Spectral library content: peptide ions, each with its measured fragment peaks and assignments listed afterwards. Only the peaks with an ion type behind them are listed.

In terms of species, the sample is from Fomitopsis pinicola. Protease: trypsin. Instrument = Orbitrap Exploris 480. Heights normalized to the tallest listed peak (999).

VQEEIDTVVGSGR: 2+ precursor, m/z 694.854
#1 1161.574,999 y11
#2 790.395,678 y8
#3 228.136,674 b2
#4 675.381,492 y7
#5 903.485,479 y9
#6 1032.544,425 y10
#7 376.195,409 y4
#8 475.260,302 y5
#9 211.107,238 b2-NH3
#10 574.338,215 y6
#11 636.312,211 y12-H2O 2+
#12 175.119,173 y1
#13 1272.603,157 y12-NH3
#14 357.180,154 b3
#15 387.152,152 internal QEE
Certainty: 0.99

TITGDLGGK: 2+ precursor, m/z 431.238
#1 187.144,999 a2
#2 647.335,497 y7
#3 129.102,182 y1-H2O
#4 261.156,177 y3
#5 147.113,154 y1
#6 374.237,138 y4
#7 215.140,96 b2
#8 274.104,75 internal TGD
#9 204.134,69 y2
#10 546.293,60 y6
#11 489.267,47 y5
#12 130.086,44 y1-NH3
#13 228.132,33 internal LGG
#14 186.123,29 y2-H2O
Certainty: 0.99